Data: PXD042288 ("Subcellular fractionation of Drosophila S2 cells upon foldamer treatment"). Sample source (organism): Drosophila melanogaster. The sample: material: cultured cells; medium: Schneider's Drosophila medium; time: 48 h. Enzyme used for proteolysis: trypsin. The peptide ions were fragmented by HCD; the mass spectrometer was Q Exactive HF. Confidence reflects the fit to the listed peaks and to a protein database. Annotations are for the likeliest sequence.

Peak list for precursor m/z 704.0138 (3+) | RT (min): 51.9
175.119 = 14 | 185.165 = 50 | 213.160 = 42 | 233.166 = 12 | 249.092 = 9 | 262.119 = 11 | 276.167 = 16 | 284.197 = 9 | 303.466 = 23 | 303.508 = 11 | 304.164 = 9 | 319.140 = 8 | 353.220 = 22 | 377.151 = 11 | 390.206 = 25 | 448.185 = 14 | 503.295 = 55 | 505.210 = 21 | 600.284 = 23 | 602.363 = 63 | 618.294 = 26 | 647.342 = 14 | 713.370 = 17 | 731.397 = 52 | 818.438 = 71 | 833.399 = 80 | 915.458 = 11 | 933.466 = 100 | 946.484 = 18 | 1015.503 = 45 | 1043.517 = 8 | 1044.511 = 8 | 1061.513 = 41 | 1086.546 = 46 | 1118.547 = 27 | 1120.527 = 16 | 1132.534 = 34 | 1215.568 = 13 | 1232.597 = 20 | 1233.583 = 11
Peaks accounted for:
ion	m/z
y(1)	175.12
internal VL-CO	185.17
internal VL	213.16
b(2)	249.09
internal FN	262.12
y(2)	276.17
internal GIL	284.20
internal FNG	319.14
b(3)	377.15
y(3)	390.21
b(4)	448.19
y(4)	503.30
b(5)	505.21
b(6)-H2O	600.28
y(5)	602.36
b(6)	618.29
b(7)-H2O	713.37
y(7)	818.44
y(8)-H2O	915.46
y(8)	933.47
y(9)-H2O	1043.52
y(10)	1118.55
y(11)-NH3	1215.57
y(11)	1232.60
Best match: M[+15.9949]TQAGILFNGQDSEVLNTR (confident, 99%)
Mods: oxidation on M1
Elemental formula: C88H144N26O32S
Mass error: +1.7 ppm
Cleavages seen: 14 of 18
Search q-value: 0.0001
Measured neutral mass: 2109.020 Da